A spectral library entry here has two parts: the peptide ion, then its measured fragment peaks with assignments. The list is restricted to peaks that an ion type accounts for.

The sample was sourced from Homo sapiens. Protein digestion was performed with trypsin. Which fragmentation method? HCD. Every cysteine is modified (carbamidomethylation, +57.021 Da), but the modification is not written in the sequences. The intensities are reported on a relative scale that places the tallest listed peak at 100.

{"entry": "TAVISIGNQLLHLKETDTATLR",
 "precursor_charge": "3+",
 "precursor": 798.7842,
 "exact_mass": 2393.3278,
 "peaks": [[101.071, 20, "Imm-Q"], [102.055, 10, "Imm-E"], [110.072, 46, "Imm-H"], [143.118, 16, "internal AV-28"], [145.097, 46, "a2"], [155.081, 7, "b2-18"], [171.113, 9, "internal AV"], [173.092, 100, "b2"], [173.128, 16, "internal IS-28"], [175.119, 26, "y1"], [185.165, 28, "internal VI-28"], [197.128, 7, "internal TL-18"], [201.123, 21, "internal IS"], [213.160, 8, "internal VI"], [215.139, 8, "internal TL"], [243.109, 6, "internal NQ"], [251.150, 10, "internal LH"], [272.160, 58, "b3"], [300.131, 9, "internal GNQ"], [413.212, 9, "internal IGNQ"], [561.335, 36, "y5"], [642.845, 7, "y11^2"], [643.351, 7, "y11^2 isotope"], [777.416, 16, "y7"], [888.448, 6, "y8-18"], [905.496, 32, "y16^2"], [962.038, 13, "y17^2"], [997.043, 6, "y18-17^2"], [1005.554, 43, "y18^2"], [1034.550, 34, "y9"], [1062.097, 13, "y19^2"], [1062.600, 24, "y19^2 isotope"], [1147.630, 23, "y10"], [1284.691, 28, "y11"], [1397.770, 12, "y12"]]}
Estimated confidence: 99%

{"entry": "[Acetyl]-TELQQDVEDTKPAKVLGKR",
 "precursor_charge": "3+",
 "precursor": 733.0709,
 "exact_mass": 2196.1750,
 "peaks": [[144.066, 8, "b1"], [175.119, 28, "y1"], [230.151, 7, "internal TK"], [242.151, 13, "internal LQ"], [255.098, 96, "b2-18"], [257.125, 6, "internal QQ"], [273.108, 21, "b2"], [358.198, 12, "a3"], [360.237, 11, "y3"], [386.193, 23, "b3"], [434.791, 23, "y8^2"], [473.321, 15, "y4"], [549.363, 32, "y10^2"], [572.390, 17, "y5"], [606.876, 13, "y11^2"], [662.392, 8, "y12-18^2"], [671.398, 26, "y12^2"], [700.484, 9, "y6"], [720.932, 34, "y13^2"], [778.446, 32, "y14^2"], [833.469, 20, "y15-18^2"], [833.963, 38, "y15-17^2"], [842.475, 23, "y15^2"], [868.575, 100, "y8"], [897.502, 19, "y16-18^2"], [897.994, 53, "y16-17^2"], [906.504, 17, "y16^2"], [963.048, 23, "y17^2"], [996.677, 12, "y9"], [1027.565, 7, "y18^2"], [1097.722, 23, "y10"], [1212.745, 10, "y11"], [1341.789, 9, "y12"]]}
Estimated confidence: 99%

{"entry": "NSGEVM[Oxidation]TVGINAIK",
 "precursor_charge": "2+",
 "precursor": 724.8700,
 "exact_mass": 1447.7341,
 "peaks": [[129.102, 15, "y1-18"], [130.087, 12, "y1-17"], [147.113, 46, "y1"], [171.112, 7, "internal GI"], [174.087, 25, "a2"], [187.071, 6, "internal GE"], [201.123, 14, "internal TV"], [202.082, 86, "b2"], [242.076, 7, "b3-17"], [259.103, 34, "b3"], [260.196, 14, "y2"], [274.103, 13, "internal SGE"], [286.139, 9, "internal GEV"], [331.233, 11, "y3"], [356.191, 29, "internal GINA"], [360.152, 8, "a4"], [370.134, 8, "b4-18"], [371.119, 15, "b4-17"], [388.146, 63, "b4"], [445.276, 34, "y4"], [487.209, 12, "b5"], [615.385, 91, "y6"], [714.452, 45, "y7"], [716.357, 14, "parent-17^2"], [815.496, 100, "y8"], [816.353, 9, "b8-18"], [898.539, 58, "y9-64"], [962.532, 92, "y9"], [997.601, 46, "y10-64"], [1061.606, 48, "y10"], [1247.674, 26, "y12"]]}
Estimated confidence: 90%

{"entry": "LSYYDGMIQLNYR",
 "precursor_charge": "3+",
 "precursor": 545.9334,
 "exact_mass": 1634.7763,
 "peaks": [[136.076, 65, "Imm-Y"], [173.129, 7, "a2"], [175.119, 22, "y1"], [201.124, 17, "b2"], [223.108, 6, "internal SY-28"], [242.151, 13, "internal IQ"], [251.103, 5, "internal SY"], [338.183, 23, "y2"], [346.176, 5, "b3-18"], [435.197, 12, "y3-17"], [452.226, 52, "y3"], [565.311, 81, "y4"], [676.342, 45, "y5-17"], [693.369, 100, "y5"], [806.453, 24, "y6"], [812.328, 5, "b7-18"], [830.337, 6, "b7"], [994.524, 4, "y8"], [1109.553, 15, "y9"]]}
Estimated confidence: 99%

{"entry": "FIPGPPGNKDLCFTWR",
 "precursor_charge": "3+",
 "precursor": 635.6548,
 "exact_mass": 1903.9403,
 "peaks": [[120.081, 100, "Imm-F"], [127.087, 44, "internal PG-28"], [133.043, 4, "Imm-C(cam)"], [155.081, 61, "internal PG"], [158.092, 5, "y1-17"], [159.092, 5, "Imm-W"], [175.119, 23, "y1"], [195.113, 4, "internal PP"], [233.165, 63, "a2"], [252.134, 10, "internal PGP"], [261.159, 9, "b2"], [269.124, 6, "internal PGN"], [344.170, 4, "y2-17"], [349.188, 4, "internal PGPP"], [361.198, 8, "y2"], [366.177, 4, "internal PPGN"], [397.219, 6, "b4-18"], [462.245, 13, "y3"], [494.273, 5, "b5-18"], [609.312, 23, "y4"], [620.297, 4, "y9^2"], [648.811, 7, "y10^2"], [649.309, 7, "y10^2 isotope"], [688.327, 4, "y11-18^2"], [688.826, 9, "y11-17^2"], [697.337, 62, "y11^2"], [736.854, 3, "y12-18^2"], [737.349, 4, "y12-17^2"], [745.863, 60, "y12^2"], [765.864, 4, "y13-17^2"], [769.341, 25, "y5"], [774.373, 26, "y13^2"], [822.900, 16, "y14^2"], [882.426, 30, "y6"], [997.454, 28, "y7"], [1125.550, 8, "y8"], [1239.598, 4, "y9"], [1296.614, 10, "y10"], [1393.669, 25, "y11"]]}
Estimated confidence: 99%